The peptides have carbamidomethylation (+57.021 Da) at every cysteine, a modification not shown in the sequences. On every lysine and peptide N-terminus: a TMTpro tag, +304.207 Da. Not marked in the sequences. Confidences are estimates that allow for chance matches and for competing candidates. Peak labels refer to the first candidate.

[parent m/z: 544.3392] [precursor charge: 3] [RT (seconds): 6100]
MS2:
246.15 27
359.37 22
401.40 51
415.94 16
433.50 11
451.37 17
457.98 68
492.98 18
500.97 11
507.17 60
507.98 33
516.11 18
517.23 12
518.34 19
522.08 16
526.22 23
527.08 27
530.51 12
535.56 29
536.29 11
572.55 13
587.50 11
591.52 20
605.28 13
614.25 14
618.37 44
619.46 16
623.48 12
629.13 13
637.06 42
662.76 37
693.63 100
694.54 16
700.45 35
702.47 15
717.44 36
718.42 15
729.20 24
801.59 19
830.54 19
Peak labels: 693.63 = b10^2, 457.98 = b6^2, 507.17 = b7^2, 401.40 = b5^2, 618.37 = y5, 637.06 = b9^2, 717.44 = y6, 246.15 = y2, 729.20 = b11^2, 359.37 = y3 or y6^2, 801.59 = b5, 830.54 = y7, 619.46 = y5 13C, 415.94 = y7^2, 702.47 = b4, 718.42 = y6 13C, 587.50 = b8^2
Peptide matches:
- LLGNVLVCVLAR - almost certain, 99%
Monoisotopic mass: 1629.9925 Da; Source protein: Hemoglobin subunit delta (HBD, P02042); Protein positions: 106-117; Observed mass: 1629.996 Da; Order taken from the database: L1-N4

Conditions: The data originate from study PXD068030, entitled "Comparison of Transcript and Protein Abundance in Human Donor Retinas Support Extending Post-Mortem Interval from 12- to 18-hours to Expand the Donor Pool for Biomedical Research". Sample organism: Homo sapiens. Sample details: material: retina (macular punch inferior to fovea); mixed in multiplex: post-mortem interval 12 h and 18 h, 7 donors; fraction: high pH fraction 50% acetonitrile. Digest: trypsin. Spectra from Orbitrap Eclipse, fragmentation method CID. Fragment tolerance: 0.5 m/z.